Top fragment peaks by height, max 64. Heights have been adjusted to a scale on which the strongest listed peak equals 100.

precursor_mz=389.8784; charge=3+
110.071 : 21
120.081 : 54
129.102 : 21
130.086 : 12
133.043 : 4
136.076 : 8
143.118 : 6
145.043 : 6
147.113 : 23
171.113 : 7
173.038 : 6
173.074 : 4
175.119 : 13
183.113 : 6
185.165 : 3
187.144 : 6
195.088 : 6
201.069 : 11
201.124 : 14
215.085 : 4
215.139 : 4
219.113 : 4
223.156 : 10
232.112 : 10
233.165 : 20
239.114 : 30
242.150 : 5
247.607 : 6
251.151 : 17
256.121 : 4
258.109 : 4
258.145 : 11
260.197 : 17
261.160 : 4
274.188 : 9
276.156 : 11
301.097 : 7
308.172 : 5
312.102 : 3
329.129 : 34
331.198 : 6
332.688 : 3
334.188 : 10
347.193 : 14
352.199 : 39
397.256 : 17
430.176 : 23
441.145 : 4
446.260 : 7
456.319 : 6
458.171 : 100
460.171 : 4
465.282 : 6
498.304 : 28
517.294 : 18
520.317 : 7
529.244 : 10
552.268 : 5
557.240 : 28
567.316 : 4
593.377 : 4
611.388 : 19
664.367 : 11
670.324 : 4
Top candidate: M[+15.9949]AQE[-18.0106]VLTHLK (40%)
Observed mass: 1166.613 Da
Explained peaks: y1 at 147.113, y2 at 260.197, y3 at 397.256, y4 at 498.304, y5 at 611.388, b4 at 458.171, b5 at 557.240, b6 at 670.324, y1-H2O at 129.102, y1-NH3 at 130.086, y5-H2O at 593.377, b2-H2O at 201.069, b3-H2O at 329.129, b4-NH3 at 441.145, a4 at 430.176, a5 at 529.244, int(LTH-H2O) at 334.188, int(LTH) at 352.199, int(LTHL) at 465.282, immonium H at 110.071

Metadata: The sample derives from Homo sapiens. Experimental condition: strain: HEK293T; material: cells; genotype: control vector; treatment: control (empty vector); extract: anti-Flag immunoprecipitation. Proteins were cut into peptides with trypsin. Precursors were fragmented using HCD; instrument: Orbitrap Fusion Lumos.